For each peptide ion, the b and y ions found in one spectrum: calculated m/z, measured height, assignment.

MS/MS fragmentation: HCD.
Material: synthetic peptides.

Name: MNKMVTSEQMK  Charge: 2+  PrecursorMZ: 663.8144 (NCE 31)
{147.113, 90} = y(1)
{246.091, 200} = b(2)
{278.153, 130} = y(2)
{374.186, 190} = b(3)
{406.212, 100} = y(3)
{505.226, 340} = b(4)
{525.241, 20} = b(9)^2
{535.254, 80} = y(4)
{541.273, 460} = y(9)^2
{598.294, 160} = y(10)^2
{604.295, 200} = b(5)
{622.286, 200} = y(5)
{723.334, 720} = y(6)
{822.403, 920} = y(7)
{953.443, 1000} = y(8)
{1049.475, 50} = b(9)
{1081.538, 240} = y(9)
{1195.581, 80} = y(10)

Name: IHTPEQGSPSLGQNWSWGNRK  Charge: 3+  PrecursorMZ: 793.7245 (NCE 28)
{147.113, 21} = y(1)
{251.150, 702} = b(2)
{352.198, 521} = b(3)
{474.278, 96} = y(4)
{616.800, 64} = y(10)^2
{660.358, 138} = y(5)
{673.342, 53} = y(11)^2
{747.390, 234} = y(6)
{765.384, 181} = y(13)^2
{837.411, 74} = y(15)^2
{850.405, 43} = b(8)
{901.440, 96} = y(16)^2
{933.469, 85} = y(7)
{1014.488, 1000} = y(18)^2
{1034.490, 53} = b(10)
{1047.512, 192} = y(8)
{1065.012, 627} = y(19)^2
{1133.541, 32} = y(20)^2
{1175.570, 32} = y(9)
{1232.592, 117} = y(10)
{1345.676, 43} = y(11)
{1529.761, 85} = y(13)

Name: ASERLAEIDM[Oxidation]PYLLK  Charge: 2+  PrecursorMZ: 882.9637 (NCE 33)
{147.113, 351} = y(1)
{159.076, 14} = b(2)
{260.197, 392} = y(2)
{373.281, 216} = y(3)
{435.738, 14} = b(8)^2
{444.220, 68} = b(4)
{493.251, 203} = b(9)^2
{536.344, 27} = y(4)
{557.304, 41} = b(5)
{566.769, 351} = b(10)^2
{615.295, 54} = b(11)^2
{628.341, 108} = b(6)
{633.397, 216} = y(5)
{696.827, 81} = b(12)^2
{739.408, 54} = y(12)^2
{753.369, 27} = b(13)^2
{757.384, 257} = b(7)
{780.432, 149} = y(6)
{870.468, 216} = b(8)
{895.459, 14} = y(7)
{985.495, 1000} = b(9)
{1008.543, 27} = y(8)
{1132.530, 729} = b(10)
{1137.586, 14} = y(9)
{1208.623, 27} = y(10)
{1321.707, 14} = y(11)
{1392.646, 95} = b(12)
{1505.730, 122} = b(13)
{1618.815, 54} = b(14)

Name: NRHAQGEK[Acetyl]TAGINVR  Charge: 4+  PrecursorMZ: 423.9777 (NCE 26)
{175.119, 60} = y(1)
{251.161, 20} = y(4)^2
{271.151, 30} = b(2)
{274.187, 40} = y(2)
{304.157, 40} = b(5)^2
{315.190, 10} = y(6)^2
{321.830, 60} = b(8)^3
{332.667, 30} = b(6)^2
{355.513, 160} = b(9)^3
{379.192, 50} = b(10)^3
{388.230, 430} = y(3)
{397.189, 160} = b(7)^2
{398.199, 20} = b(11)^3
{408.210, 50} = b(3)
{479.247, 50} = b(4)
{482.241, 310} = b(8)^2
{501.314, 180} = y(4)
{532.765, 180} = b(9)^2
{558.336, 1000} = y(5)
{568.284, 50} = b(10)^2
{596.794, 150} = b(11)^2
{607.306, 70} = b(5)
{629.373, 240} = y(6)
{664.327, 20} = b(6)
{730.421, 30} = y(7)
{793.370, 60} = b(7)

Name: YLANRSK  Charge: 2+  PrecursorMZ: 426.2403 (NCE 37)
{147.113, 65} = y(1)
{234.145, 48} = y(2)
{277.155, 65} = b(2)
{288.167, 16} = y(5)^2
{344.709, 32} = y(6)^2
{390.246, 32} = y(3)
{504.289, 145} = y(4)
{575.326, 1000} = y(5)
{688.410, 371} = y(6)

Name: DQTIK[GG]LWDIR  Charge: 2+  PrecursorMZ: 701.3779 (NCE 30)
{175.119, 240} = y(1)
{244.093, 380} = b(2)
{288.203, 760} = y(2)
{345.140, 290} = b(3)
{403.230, 190} = y(3)
{529.311, 110} = y(7)^2
{579.835, 160} = y(8)^2
{589.309, 360} = y(4)
{700.362, 100} = b(5)
{702.393, 500} = y(5)
{944.531, 1000} = y(6)
{1057.615, 310} = y(7)
{1158.663, 520} = y(8)

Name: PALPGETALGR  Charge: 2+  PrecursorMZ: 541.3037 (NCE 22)
{169.097, 320} = b(2)
{282.181, 540} = b(3)
{379.234, 10} = b(4)
{400.717, 120} = y(8)^2
{457.259, 230} = y(9)^2
{517.309, 20} = y(5)
{565.298, 10} = b(6)
{703.373, 30} = y(7)
{800.426, 1000} = y(8)
{913.510, 110} = y(9)
{984.547, 40} = y(10)

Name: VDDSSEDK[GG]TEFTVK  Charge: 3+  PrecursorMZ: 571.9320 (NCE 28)
{147.113, 160} = y(1)
{215.103, 310} = b(2)
{246.181, 100} = y(2)
{330.130, 70} = b(3)
{347.229, 160} = y(3)
{417.162, 20} = b(4)
{483.766, 80} = y(7)^2
{494.297, 180} = y(4)
{541.280, 60} = y(8)^2
{605.801, 40} = y(9)^2
{623.340, 190} = y(5)
{633.236, 10} = b(6)
{649.317, 230} = y(10)^2
{692.833, 270} = y(11)^2
{724.388, 430} = y(6)
{748.263, 30} = b(7)
{750.347, 570} = y(12)^2
{807.860, 1000} = y(13)^2
{966.525, 110} = y(7)
{1081.552, 190} = y(8)
{1210.595, 70} = y(9)
{1297.627, 50} = y(10)
{1468.607, 10} = b(12)

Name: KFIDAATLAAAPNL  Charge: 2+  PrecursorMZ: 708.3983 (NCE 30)
{132.102, 70} = y(1)
{246.145, 140} = y(2)
{343.198, 1000} = y(3)
{389.255, 10} = b(3)
{414.235, 100} = y(4)
{430.747, 20} = b(8)^2
{466.266, 80} = b(9)^2
{501.785, 20} = b(10)^2
{504.282, 30} = b(4)
{575.319, 30} = b(5)
{642.851, 10} = b(13)^2
{646.356, 70} = b(6)
{747.404, 50} = b(7)
{860.488, 90} = b(8)
{931.525, 130} = b(9)
{1002.562, 170} = b(10)
{1073.599, 280} = b(11)

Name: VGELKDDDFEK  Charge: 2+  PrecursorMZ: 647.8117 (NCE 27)
{147.113, 440} = y(1)
{157.097, 210} = b(2)
{276.155, 150} = y(2)
{286.140, 600} = b(3)
{399.224, 170} = b(4)
{423.224, 360} = y(3)
{436.703, 10} = b(8)^2
{448.703, 60} = y(7)^2
{505.245, 300} = y(8)^2
{510.238, 10} = b(9)^2
{527.319, 50} = b(5)
{538.251, 170} = y(4)
{569.767, 180} = y(9)^2
{574.759, 20} = b(10)^2
{598.278, 1000} = y(10)^2
{642.346, 80} = b(6)
{653.278, 120} = y(5)
{757.373, 90} = b(7)
{768.305, 340} = y(6)
{872.400, 190} = b(8)
{896.400, 320} = y(7)
{1009.484, 170} = y(8)
{1019.468, 100} = b(9)
{1138.526, 30} = y(9)
{1148.511, 150} = b(10)
{1195.548, 60} = y(10)

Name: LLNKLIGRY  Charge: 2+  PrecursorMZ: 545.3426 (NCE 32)
{182.081, 210} = y(1)
{227.175, 260} = b(2)
{341.218, 120} = b(3)
{375.237, 80} = y(6)^2
{395.204, 340} = y(3)
{432.259, 380} = y(7)^2
{454.806, 60} = b(8)^2
{469.313, 90} = b(4)
{488.801, 260} = y(8)^2
{508.288, 730} = y(4)
{582.397, 140} = b(5)
{621.372, 1000} = y(5)
{695.481, 40} = b(6)
{749.467, 300} = y(6)
{863.510, 850} = y(7)
{976.594, 60} = y(8)

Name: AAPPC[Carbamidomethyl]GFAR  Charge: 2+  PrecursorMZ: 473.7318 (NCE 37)
{143.081, 60} = b(2)
{175.119, 120} = y(1)
{246.156, 20} = y(2)
{305.642, 20} = y(5)^2
{354.168, 750} = y(6)^2
{393.224, 20} = y(3)
{402.695, 680} = y(7)^2
{450.246, 210} = y(4)
{610.277, 410} = y(5)
{707.329, 1000} = y(6)
{804.382, 170} = y(7)

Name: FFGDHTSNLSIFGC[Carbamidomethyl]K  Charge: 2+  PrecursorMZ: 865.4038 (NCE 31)
{147.113, 234} = y(1)
{295.144, 128} = b(2)
{307.143, 489} = y(2)
{352.166, 43} = b(3)
{364.165, 787} = y(3)
{467.193, 64} = b(4)
{511.233, 1000} = y(4)
{604.251, 319} = b(5)
{624.317, 192} = y(5)
{632.311, 383} = y(11)^2
{689.825, 85} = y(12)^2
{705.299, 234} = b(6)
{711.349, 362} = y(6)
{712.336, 64} = b(13)^2
{718.335, 404} = y(13)^2
{791.870, 277} = y(14)^2
{792.351, 149} = b(14)^2
{824.433, 149} = y(7)
{906.374, 170} = b(8)
{938.476, 170} = y(8)
{1019.458, 255} = b(9)
{1025.508, 468} = y(9)
{1106.490, 213} = b(10)
{1126.556, 489} = y(10)
{1219.574, 192} = b(11)
{1263.615, 149} = y(11)
{1366.643, 128} = b(12)
{1378.642, 21} = y(12)
{1423.664, 43} = b(13)
{1435.663, 149} = y(13)

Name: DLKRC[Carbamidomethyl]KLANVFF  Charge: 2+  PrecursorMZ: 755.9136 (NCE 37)
{166.086, 390} = y(1)
{229.118, 100} = b(2)
{313.155, 580} = y(2)
{401.224, 210} = b(6)^2
{457.766, 260} = b(7)^2
{493.284, 640} = b(8)^2
{513.314, 130} = b(4)
{550.306, 1000} = b(9)^2
{599.840, 900} = b(10)^2
{641.858, 60} = y(10)^2
{673.374, 330} = b(11)^2
{801.440, 300} = b(6)
{914.524, 250} = b(7)
{985.561, 280} = b(8)
{1099.604, 360} = b(9)
{1198.672, 80} = b(10)